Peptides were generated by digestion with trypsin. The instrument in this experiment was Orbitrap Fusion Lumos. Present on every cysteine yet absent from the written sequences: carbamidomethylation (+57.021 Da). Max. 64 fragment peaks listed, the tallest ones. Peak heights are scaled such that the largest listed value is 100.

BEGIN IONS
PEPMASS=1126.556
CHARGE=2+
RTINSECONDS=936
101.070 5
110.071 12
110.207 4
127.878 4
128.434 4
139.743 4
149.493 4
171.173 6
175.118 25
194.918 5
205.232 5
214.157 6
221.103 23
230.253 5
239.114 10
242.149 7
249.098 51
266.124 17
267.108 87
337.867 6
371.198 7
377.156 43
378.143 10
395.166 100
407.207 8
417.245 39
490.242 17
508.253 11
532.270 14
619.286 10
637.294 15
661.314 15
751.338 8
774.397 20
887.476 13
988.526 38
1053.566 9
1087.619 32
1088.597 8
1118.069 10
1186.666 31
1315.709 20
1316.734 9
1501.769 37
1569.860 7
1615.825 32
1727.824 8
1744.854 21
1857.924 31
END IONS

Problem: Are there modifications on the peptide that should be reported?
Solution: No modification to report.

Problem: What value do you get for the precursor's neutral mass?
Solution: The expression (m/z − 1.00728) × 2 evaluates to 2251.097 Da.

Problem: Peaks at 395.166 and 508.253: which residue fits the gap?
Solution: The spacing comes out at 113.087. That corresponds to leucine or isoleucine (L/I), residue mass 113.084.

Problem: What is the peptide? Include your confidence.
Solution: EHQLENGEEVVTLLEDLER - firm, 99%

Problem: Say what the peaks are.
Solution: 101.070 [immonium Q]; 110.071 [immonium H]; 175.118 [y1]; 239.114 [a2]; 242.149 [internal QL]; 249.098 [b2-H2O]; 266.124 [internal HQ]; 267.108 [b2]; 377.156 [b3-H2O]; 378.143 [b3-NH3]; 395.166 [b3]; 417.245 [y3]; 490.242 [b4-H2O]; 508.253 [b4]; 532.270 [y4]; 619.286 [b5-H2O]; 637.294 [b5]; 661.314 [y5]; 751.338 [b6]; 774.397 [y6]; 887.476 [y7]; 988.526 [y8]; 1186.666 [y10]; 1315.709 [y11]; 1501.769 [y13]; 1615.825 [y14]; 1727.824 [y15-NH3]; 1744.854 [y15]; 1857.924 [y16]

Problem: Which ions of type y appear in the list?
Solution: y1, y3, y4, y5, y6, y7, y8, y10, y11, y13, y14, y15 and y16.

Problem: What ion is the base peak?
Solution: You are looking at b3 at m/z 395.166, which corresponds to the first 3 residues (EHQ), charge 1+.

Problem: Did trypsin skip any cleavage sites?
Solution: Count: 0.